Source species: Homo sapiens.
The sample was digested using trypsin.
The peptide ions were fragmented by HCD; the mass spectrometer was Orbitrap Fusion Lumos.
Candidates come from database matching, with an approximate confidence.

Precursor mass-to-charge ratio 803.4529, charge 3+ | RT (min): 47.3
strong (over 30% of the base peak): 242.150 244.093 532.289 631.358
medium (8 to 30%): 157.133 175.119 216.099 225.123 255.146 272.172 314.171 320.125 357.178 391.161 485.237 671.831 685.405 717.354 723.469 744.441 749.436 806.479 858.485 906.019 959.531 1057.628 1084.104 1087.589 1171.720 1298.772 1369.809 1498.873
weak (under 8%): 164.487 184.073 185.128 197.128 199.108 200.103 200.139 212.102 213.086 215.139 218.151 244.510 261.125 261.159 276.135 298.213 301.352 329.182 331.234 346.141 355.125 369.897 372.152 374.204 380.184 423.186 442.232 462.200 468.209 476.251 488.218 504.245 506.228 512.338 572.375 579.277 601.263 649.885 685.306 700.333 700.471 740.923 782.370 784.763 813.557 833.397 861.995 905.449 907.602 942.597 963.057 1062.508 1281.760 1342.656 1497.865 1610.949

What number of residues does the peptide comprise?
A total of 21 residues.

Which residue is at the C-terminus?
K, lysine.

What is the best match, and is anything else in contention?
{"LQDQIAELQAQIDELKLQLAK": "confident"}

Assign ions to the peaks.
y2-H2O = 200.139, y2 = 218.151, b2-NH3 = 225.123, b2 = 242.150, internal IAE = 314.171, a3 = 329.182, y3 = 331.234, b3 = 357.178, internal QDQ = 372.152, internal QIAE = 442.232, b4-NH3 = 468.209, b4 = 485.237, y5 = 572.375, y11^2+ = 649.885, y12^2+ = 685.405, y6 = 700.471, y13-NH3^2+ = 740.923, y13^2+ = 749.436, y7 = 813.557, y15-NH3^2+ = 861.995, y16^2+ = 906.019, y8 = 942.597, y9 = 1057.628, y19^2+ = 1084.104, b19-NH3^2+ = 1087.589, y11 = 1298.772, y12 = 1369.809, y13 = 1497.865, y13 13C = 1498.873, y14 = 1610.949

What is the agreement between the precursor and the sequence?
m/z calculated: 803.4514. Resulting error: +1.9 ppm.

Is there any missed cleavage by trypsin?
Missed cleavages: 1; C-terminal to K16.

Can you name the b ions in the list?
b2, b3 and b4.

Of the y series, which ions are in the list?
y2, y3, y5, y6, y7, y8, y9, y11, y12, y13, y14, y16 and y19.